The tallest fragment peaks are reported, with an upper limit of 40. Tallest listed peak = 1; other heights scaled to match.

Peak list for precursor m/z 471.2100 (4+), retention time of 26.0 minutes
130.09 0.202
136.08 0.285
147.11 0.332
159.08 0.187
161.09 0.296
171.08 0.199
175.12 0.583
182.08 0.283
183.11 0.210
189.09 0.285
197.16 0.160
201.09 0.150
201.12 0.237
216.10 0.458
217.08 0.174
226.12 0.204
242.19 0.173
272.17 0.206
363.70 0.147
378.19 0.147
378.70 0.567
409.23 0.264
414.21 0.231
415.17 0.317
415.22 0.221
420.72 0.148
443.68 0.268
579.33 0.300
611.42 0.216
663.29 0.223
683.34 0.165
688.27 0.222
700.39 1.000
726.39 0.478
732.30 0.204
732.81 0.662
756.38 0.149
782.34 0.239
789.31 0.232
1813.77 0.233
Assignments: {"175.12": "y1+", "409.23": "y3+", "688.27": "y5+", "789.31": "y6+", "443.68": "y7++"}
Best hit: PSETPQAEVGPTGC[Cysteinyl]PHR (0.40)
Neutral mass: 1880.811 Da

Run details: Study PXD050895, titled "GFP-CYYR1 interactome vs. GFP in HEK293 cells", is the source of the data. Sample species: Homo sapiens. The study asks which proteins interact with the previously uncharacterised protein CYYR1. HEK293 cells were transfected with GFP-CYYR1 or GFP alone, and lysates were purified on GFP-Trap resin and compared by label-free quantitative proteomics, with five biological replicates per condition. Experimental condition: strain: HEK293; material: cell lysate; extract: GFP-Trap affinity pull-down. The peptides come from proteins digested with trypsin. Acquisition details: instrument Q Exactive HF-X, fragmentation HCD.